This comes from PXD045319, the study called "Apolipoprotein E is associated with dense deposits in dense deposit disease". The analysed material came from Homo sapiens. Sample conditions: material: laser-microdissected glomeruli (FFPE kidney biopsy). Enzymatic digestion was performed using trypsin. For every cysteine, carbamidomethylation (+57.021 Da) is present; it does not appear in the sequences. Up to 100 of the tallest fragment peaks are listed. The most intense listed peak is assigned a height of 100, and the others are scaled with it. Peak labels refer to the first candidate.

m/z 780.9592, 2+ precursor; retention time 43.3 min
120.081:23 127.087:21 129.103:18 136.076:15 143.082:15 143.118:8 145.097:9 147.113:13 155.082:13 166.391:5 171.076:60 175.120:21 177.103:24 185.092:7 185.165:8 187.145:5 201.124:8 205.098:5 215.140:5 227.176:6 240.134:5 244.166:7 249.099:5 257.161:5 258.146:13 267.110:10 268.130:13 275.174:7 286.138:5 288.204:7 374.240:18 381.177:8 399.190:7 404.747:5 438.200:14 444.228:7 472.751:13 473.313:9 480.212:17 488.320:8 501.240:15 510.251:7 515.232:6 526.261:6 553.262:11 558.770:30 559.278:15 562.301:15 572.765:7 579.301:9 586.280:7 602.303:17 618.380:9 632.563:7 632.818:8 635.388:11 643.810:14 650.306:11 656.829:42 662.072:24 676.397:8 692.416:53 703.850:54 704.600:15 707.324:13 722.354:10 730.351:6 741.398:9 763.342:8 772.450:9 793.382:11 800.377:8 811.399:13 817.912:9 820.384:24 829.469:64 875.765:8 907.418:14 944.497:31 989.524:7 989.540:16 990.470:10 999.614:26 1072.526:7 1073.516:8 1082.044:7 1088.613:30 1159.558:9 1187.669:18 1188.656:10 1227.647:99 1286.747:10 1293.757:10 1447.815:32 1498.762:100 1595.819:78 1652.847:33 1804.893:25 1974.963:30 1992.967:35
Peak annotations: 147.11 y1 | 275.17 y2 | 374.24 y3 | 473.31 y4 | 999.61 y9 | 618.38 y11++ | 1447.82 y13 | 562.30 b5 | 989.54 b9 | 1088.61 b10 | 1187.67 b11 | 1286.75 b12 | 129.10 y1-H2O | 257.16 y2-H2O | 258.15 y2-NH3 | 772.45 precursor-NH3++
Top hit: LPDHVSIQVVVVQK (very likely, 90%)
Elemental formula: C71H121N19O20 | Monoisotopic mass: 1559.9035 Da | Error: +0.2 ppm | Order not shown by the fragments: P2-D3, H4-V5, S6-V9